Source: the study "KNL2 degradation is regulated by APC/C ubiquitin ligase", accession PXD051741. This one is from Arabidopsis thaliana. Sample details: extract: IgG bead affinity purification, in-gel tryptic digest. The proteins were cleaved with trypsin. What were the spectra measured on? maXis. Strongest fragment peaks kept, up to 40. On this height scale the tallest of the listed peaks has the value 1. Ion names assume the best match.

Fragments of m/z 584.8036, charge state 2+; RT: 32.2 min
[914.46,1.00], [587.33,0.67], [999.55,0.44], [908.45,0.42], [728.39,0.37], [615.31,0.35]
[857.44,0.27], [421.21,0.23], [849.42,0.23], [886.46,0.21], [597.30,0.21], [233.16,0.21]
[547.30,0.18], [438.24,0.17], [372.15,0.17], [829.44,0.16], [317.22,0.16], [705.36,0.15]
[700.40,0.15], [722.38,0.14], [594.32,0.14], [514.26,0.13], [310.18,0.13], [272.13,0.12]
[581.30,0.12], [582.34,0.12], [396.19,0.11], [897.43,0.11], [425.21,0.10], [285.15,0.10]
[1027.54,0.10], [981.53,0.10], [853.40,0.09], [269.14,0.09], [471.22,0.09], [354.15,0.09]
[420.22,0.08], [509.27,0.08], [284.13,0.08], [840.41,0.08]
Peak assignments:
310.18: y_2
438.24: y_3
594.32: y_5
722.38: y_6
908.45: y_8
420.22: y_3-H2O
421.21: y_3-NH3
705.36: y_6-NH3
233.16: a_2
Ranking:
* FLGEQGVQYK (prob. 0.99)
Modifications: none
Elemental formula: C54H81N13O16
Calculated monoisotopic mass: 1167.5924 Da
Matched intensity: 21%
Backbone bonds with an ion: 5 of 9
Observed mass: 1167.593 Da